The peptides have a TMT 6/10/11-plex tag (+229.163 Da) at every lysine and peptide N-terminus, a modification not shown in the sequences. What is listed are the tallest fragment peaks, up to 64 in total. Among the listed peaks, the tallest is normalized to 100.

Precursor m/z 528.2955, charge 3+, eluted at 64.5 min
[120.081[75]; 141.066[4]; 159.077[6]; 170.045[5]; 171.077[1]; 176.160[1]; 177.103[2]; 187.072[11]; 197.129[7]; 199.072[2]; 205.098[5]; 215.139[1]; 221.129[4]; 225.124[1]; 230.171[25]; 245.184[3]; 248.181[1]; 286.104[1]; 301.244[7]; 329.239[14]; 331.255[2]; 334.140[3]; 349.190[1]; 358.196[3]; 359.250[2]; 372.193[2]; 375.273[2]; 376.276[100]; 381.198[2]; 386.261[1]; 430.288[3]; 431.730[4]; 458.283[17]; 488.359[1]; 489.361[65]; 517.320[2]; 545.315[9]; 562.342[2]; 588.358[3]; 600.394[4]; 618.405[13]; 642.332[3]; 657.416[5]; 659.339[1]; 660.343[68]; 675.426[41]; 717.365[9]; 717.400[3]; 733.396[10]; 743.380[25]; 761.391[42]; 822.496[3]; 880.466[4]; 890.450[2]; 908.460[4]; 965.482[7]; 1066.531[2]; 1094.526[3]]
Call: VESDTFGELK (confident)
Error: -0.6 ppm | Bond coverage: 9 of 9 | Measured neutral mass: 1581.865 Da | Order not shown by the fragments: none
Annotation:
[120.081[75] [F immonium]; 141.066[4] [?]; 159.077[6] [internal-GE-CO]; 170.045[5] [?]; 171.077[1] [?]; 176.160[1] [?]; 177.103[2] [internal-FG-CO]; 187.072[11] [internal-GE]; 197.129[7] [?]; 199.072[2] [?]; 205.098[5] [internal-FG]; 215.139[1] [?]; 221.129[4] [?]; 225.124[1] [?]; 230.171[25] [whole tag]; 245.184[3] [y2^2+]; 248.181[1] [?]; 286.104[1] [?]; 301.244[7] [a1]; 329.239[14] [b1]; 331.255[2] [?]; 334.140[3] [internal-FGE]; 349.190[1] [?]; 358.196[3] [?]; 359.250[2] [y1-NH3]; 372.193[2] [?]; 375.273[2] [?]; 376.276[100] [y1]; 381.198[2] [?]; 386.261[1] [?]; 430.288[3] [a2]; 431.730[4] [?]; 458.283[17] [b2]; 488.359[1] [?]; 489.361[65] [y2]; 517.320[2] [a3]; 545.315[9] [b3]; 562.342[2] [?]; 588.358[3] [?]; 600.394[4] [y3-H2O]; 618.405[13] [y3]; 642.332[3] [b4-H2O]; 657.416[5] [y4-H2O]; 659.339[1] [?]; 660.343[68] [b4]; 675.426[41] [y4]; 717.365[9] [?]; 717.400[3] [?]; 733.396[10] [a5]; 743.380[25] [b5-H2O]; 761.391[42] [b5]; 822.496[3] [y5]; 880.466[4] [a6]; 890.450[2] [b6-H2O]; 908.460[4] [b6]; 965.482[7] [b7]; 1066.531[2] [a8]; 1094.526[3] [b8]]

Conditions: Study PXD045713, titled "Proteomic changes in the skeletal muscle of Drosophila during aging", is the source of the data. The sample was taken from Drosophila melanogaster. Recorded for this sample: run type: fraction series; strain: w1118; material: thorax (skeletal muscle), male; mixed conditions: age 1 week and 8 weeks; fraction: 9. Protein digestion was performed with trypsin. MS/MS on Orbitrap Fusion, fragmentation by HCD.